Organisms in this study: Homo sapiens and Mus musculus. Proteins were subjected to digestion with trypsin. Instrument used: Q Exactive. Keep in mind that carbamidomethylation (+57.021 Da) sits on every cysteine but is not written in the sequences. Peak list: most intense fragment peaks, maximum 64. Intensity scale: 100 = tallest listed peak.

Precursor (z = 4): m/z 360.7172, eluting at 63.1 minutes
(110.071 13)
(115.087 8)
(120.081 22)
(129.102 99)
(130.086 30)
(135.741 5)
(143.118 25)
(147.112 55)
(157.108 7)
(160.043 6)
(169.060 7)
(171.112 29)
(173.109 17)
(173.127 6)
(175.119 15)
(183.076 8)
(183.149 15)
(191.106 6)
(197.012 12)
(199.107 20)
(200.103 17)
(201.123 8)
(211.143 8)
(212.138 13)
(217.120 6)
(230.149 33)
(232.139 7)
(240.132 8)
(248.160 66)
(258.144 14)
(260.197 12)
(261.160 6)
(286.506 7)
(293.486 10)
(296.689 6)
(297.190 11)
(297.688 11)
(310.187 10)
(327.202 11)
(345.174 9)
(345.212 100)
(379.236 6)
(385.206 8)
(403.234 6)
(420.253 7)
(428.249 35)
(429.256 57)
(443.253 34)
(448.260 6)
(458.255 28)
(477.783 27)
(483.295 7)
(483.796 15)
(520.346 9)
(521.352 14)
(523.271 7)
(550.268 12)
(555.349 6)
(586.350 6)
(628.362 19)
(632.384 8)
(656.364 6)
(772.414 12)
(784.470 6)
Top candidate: TKDIKEGIPLPTK
Confidence in the match: almost certain, 99%
Competing matches: none in contention
Mods: none
Formula: C65H114N16O20
Calculated mass: 1438.8395 Da
Matched intensity: 51%
Precursor neutral mass: 1438.840 Da
Ion assignments:
(110.071 13) unknown
(115.087 8) unknown
(120.081 22) unknown
(129.102 99) y_1-H2O+
(130.086 30) y_1-NH3+
(135.741 5) unknown
(143.118 25) unknown
(147.112 55) y_1+
(157.108 7) unknown
(160.043 6) unknown
(169.060 7) unknown
(171.112 29) unknown
(173.109 17) y_3++
(173.127 6) unknown
(175.119 15) unknown
(183.076 8) unknown
(183.149 15) unknown
(191.106 6) unknown
(197.012 12) unknown
(199.107 20) unknown
(200.103 17) unknown
(201.123 8) unknown
(211.143 8) unknown
(212.138 13) b_2-H2O+
(217.120 6) unknown
(230.149 33) b_2+
(232.139 7) unknown
(240.132 8) unknown
(248.160 66) y_2+
(258.144 14) b_7+++
(260.197 12) unknown
(261.160 6) unknown
(286.506 7) unknown
(293.486 10) unknown
(296.689 6) unknown
(297.190 11) unknown
(297.688 11) unknown
(310.187 10) unknown
(327.202 11) y_3-H2O+
(345.174 9) b_3+
(345.212 100) y_3+
(379.236 6) unknown
(385.206 8) unknown
(403.234 6) unknown
(420.253 7) unknown
(428.249 35) int. IKEG
(429.256 57) unknown
(443.253 34) b_8++
(448.260 6) unknown
(458.255 28) b_4+
(477.783 27) unknown
(483.295 7) unknown
(483.796 15) unknown
(520.346 9) unknown
(521.352 14) unknown
(523.271 7) unknown
(550.268 12) unknown
(555.349 6) y_5+
(586.350 6) b_5+
(628.362 19) unknown
(632.384 8) unknown
(656.364 6) unknown
(772.414 12) b_7+
(784.470 6) unknown